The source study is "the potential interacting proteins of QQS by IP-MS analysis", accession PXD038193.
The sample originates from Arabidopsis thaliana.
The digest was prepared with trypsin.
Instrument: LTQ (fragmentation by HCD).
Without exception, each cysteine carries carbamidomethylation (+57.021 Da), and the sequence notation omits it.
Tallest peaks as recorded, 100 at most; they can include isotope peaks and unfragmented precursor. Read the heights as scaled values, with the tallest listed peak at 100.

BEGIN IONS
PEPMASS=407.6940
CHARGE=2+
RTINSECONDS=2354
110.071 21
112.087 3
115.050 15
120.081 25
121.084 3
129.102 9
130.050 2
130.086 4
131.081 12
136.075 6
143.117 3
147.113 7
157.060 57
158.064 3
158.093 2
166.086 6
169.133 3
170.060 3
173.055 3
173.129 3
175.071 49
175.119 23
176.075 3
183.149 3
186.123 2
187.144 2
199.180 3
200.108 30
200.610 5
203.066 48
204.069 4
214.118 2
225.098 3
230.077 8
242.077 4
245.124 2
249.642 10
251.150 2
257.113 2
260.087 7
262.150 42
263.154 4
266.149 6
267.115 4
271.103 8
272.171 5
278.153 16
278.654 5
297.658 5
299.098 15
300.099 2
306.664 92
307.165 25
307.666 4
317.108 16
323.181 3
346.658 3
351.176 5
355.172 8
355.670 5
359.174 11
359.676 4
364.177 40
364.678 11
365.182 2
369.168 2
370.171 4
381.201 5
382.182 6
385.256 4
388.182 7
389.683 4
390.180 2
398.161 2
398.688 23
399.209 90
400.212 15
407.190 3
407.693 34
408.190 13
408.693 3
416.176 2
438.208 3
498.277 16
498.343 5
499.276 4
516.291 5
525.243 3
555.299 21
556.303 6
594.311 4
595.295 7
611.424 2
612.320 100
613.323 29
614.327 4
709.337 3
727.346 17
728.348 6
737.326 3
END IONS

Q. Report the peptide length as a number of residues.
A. It contains 8 residues.

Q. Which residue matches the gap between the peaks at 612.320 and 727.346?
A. The gap equals 115.026 and corresponds to aspartate (D), which has a residue mass of 115.027.

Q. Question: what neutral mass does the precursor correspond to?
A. 813.373 Da, which is the difference m/z − 1.00728 multiplied by 2.

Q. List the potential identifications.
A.
1. SDGGVHSR: confident, 99%

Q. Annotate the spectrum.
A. [(110.071, "imm H"), (112.087, "imm R-NH3"), (115.050, "GG internal"), (158.093, "y1-NH3"), (173.055, "DG internal"), (175.071, "a2"), (175.119, "y1"), (176.075, "a2 iso1"), (203.066, "b2"), (204.069, "b2 iso1"), (214.118, "GGV internal"), (225.098, "HS internal"), (230.077, "DGG internal"), (242.077, "b3-H2O"), (245.124, "y2-NH3"), (249.642, "y4^2+"), (260.087, "b3"), (262.150, "y2"), (263.154, "y2 iso1"), (278.153, "y5^2+"), (278.654, "y5^2+ iso1"), (297.658, "y6-H2O^2+"), (299.098, "b4-H2O"), (300.099, "b4-H2O iso1"), (306.664, "y6^2+"), (307.165, "y6^2+ iso1"), (307.666, "y6^2+ iso2"), (317.108, "b4"), (351.176, "GGVH internal"), (355.172, "y7-H2O^2+"), (355.670, "y7-H2O^2+ iso1"), (364.177, "y7^2+"), (364.678, "y7^2+ iso1"), (365.182, "y7^2+ iso2"), (381.201, "y3-H2O"), (382.182, "y3-NH3"), (388.182, "a5"), (398.688, "prec-H2O^2+"), (399.209, "y3"), (400.212, "y3 iso1"), (407.693, "prec^2+"), (416.176, "b5"), (498.277, "y4"), (499.276, "y4 iso1"), (555.299, "y5"), (556.303, "y5 iso1"), (594.311, "y6-H2O"), (595.295, "y6-NH3"), (612.320, "y6"), (613.323, "y6 iso1"), (614.327, "y6 iso2"), (709.337, "y7-H2O"), (727.346, "y7"), (728.348, "y7 iso1")]